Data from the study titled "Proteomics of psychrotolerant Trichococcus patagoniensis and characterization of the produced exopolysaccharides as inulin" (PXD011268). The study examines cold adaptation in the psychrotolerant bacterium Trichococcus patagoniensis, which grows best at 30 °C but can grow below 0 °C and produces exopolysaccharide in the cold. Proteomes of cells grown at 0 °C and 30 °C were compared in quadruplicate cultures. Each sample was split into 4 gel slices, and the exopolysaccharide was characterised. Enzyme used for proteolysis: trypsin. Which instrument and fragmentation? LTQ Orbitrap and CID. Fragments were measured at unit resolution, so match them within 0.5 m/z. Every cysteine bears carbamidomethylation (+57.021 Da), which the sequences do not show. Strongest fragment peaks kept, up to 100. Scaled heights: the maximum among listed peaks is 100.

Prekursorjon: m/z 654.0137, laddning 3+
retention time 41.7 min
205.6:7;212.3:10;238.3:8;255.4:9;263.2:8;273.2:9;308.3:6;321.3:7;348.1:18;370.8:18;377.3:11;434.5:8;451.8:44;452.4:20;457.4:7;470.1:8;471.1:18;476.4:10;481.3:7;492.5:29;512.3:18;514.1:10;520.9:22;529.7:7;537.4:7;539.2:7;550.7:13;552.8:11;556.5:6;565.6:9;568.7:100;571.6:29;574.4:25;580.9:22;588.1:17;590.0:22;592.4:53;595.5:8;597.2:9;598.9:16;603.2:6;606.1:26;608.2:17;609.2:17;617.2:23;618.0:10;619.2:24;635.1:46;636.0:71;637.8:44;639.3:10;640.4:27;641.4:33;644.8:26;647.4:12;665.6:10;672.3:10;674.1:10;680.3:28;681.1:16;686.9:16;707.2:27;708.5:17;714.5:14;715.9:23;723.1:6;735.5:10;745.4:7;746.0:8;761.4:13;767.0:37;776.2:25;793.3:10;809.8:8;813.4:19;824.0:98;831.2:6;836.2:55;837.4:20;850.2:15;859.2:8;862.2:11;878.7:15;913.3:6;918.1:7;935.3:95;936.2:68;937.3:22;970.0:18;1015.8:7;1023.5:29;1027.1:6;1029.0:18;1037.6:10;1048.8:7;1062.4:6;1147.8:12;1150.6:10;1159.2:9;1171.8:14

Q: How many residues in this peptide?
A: Number of residues: 19.

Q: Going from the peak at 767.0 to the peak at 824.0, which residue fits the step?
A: The observed gap, 57.0, agrees with the residue mass of glycine (G), 57.0.

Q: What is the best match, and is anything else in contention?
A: VHFTSIGAPLLGDDLYGGK
Probability correct: 0.99

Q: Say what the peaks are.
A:
m/z 767.0: y7
m/z 824.0: y8 +G
m/z 574.4: y11 2+ +PLL
m/z 862.2: y17 2+
m/z 512.3: b10 2+
m/z 568.7: b11 2+ +L
m/z 597.2: b12 2+ +G
m/z 850.2: b16 2+
m/z 878.7: b17 2+ +G

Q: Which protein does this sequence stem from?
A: Pseudouridine synthase (C8U37_10181, A0A2T5IR14), residues 235 to 253.

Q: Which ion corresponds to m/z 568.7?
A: Ion: b11 2+. m/z: 568.7. Corresponds to the first 11 residues (VHFTSIGAPLL), charge 2+.

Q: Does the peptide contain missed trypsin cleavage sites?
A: Count: 0.

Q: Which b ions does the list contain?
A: b10, b11, b12, b16 and b17.